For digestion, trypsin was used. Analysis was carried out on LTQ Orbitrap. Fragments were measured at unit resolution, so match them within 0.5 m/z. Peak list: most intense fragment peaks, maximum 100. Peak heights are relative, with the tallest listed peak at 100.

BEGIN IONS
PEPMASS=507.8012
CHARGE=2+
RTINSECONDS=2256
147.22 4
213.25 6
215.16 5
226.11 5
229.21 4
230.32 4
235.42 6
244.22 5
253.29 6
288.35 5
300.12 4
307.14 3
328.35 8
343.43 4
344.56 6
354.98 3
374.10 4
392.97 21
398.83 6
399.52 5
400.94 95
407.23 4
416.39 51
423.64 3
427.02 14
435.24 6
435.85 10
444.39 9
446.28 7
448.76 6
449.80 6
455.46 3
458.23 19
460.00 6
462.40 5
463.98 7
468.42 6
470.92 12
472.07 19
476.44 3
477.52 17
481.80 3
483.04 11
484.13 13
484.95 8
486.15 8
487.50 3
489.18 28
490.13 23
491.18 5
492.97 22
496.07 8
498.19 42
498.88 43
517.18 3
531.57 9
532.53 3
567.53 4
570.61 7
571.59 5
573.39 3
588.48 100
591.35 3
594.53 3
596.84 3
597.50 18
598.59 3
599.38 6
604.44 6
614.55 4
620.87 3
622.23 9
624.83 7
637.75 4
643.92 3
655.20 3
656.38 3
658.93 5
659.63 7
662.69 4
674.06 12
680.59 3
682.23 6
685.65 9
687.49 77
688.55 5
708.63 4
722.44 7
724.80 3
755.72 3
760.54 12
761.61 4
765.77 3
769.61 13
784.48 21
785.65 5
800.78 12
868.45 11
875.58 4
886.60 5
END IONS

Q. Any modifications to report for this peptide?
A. No, nothing to report.

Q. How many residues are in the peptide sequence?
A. The peptide has 9 residues.

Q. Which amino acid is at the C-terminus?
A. Lysine, i.e. K.

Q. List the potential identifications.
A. VDIVGDIRK
Reliability: 99%

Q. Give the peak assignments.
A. 147.22: y1 | 215.16: b2 | 328.35: b3 | 400.94: y7 2+ | 416.39: y3 | 498.88: p-H2O 2+ | 531.57: y4 | 532.53: y4 13C | 588.48: y5 | 599.38: b6 | 687.49: y6 | 688.55: y6 13C | 800.78: y7 | 868.45: b8

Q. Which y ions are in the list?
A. y1, y3, y4, y5, y6 and y7.

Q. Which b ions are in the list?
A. b2, b3, b6 and b8.

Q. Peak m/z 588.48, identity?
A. At m/z 588.48: y5, corresponding to the last 5 residues (GDIRK), charge 1+.